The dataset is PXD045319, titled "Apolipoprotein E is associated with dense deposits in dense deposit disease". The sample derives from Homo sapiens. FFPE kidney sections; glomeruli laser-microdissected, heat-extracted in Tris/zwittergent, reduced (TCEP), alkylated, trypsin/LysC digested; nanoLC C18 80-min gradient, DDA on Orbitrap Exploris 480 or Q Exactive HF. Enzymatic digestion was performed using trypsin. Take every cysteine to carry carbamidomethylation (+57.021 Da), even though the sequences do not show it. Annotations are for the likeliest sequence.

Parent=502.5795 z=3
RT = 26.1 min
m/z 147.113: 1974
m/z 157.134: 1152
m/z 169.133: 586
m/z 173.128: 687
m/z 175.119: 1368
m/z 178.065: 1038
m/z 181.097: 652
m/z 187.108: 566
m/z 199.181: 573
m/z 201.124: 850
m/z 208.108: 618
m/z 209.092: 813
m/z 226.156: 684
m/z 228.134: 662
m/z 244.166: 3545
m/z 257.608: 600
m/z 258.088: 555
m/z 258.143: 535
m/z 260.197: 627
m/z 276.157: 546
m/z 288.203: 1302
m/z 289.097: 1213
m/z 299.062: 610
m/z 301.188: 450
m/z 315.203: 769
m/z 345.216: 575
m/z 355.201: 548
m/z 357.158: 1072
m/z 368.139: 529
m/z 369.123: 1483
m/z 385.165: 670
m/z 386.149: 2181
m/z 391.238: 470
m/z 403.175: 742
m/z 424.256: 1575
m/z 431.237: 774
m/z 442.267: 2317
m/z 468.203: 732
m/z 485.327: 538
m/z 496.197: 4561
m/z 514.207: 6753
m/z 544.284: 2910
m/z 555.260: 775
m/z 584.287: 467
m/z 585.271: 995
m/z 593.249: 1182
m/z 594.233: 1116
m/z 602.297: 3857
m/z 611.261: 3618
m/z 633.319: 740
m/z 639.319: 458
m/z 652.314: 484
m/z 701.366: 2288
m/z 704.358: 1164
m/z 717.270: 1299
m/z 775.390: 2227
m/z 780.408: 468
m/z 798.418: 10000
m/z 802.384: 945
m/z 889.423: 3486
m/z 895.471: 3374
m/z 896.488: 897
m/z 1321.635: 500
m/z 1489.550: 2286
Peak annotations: 147.113 [y1] | 208.108 [b2-18] | 209.092 [b2-17] | 226.156 [y2-18] | 244.166 [y2] | 289.097 [int(CQ)] | 345.216 [y3] | 357.158 [int(PVC)] | 368.139 [b3-18] | 369.123 [b3-17] | 386.149 [b3] | 424.256 [y4-18] | 442.267 [y4] | 496.197 [b4-18] | 514.207 [b4] | 555.260 [int(PVCPT)] | 584.287 [y5-18] | 585.271 [y5-17] | 593.249 [b5-18] | 594.233 [b5-17] | 602.297 [y5] | 611.261 [b5] | 652.314 [int(PPVCPT)] | 701.366 [y6] | 780.408 [y7-18] | 798.418 [y7] | 895.471 [y8]
Likeliest peptide: QPCQPPPVCPTPK
Chance of being right: 0.99
Molecular formula: C65H104N18O19S2
Precursor error: +0.0 ppm
Intensity explained: 62%
Order not shown by the fragments: Q1-C3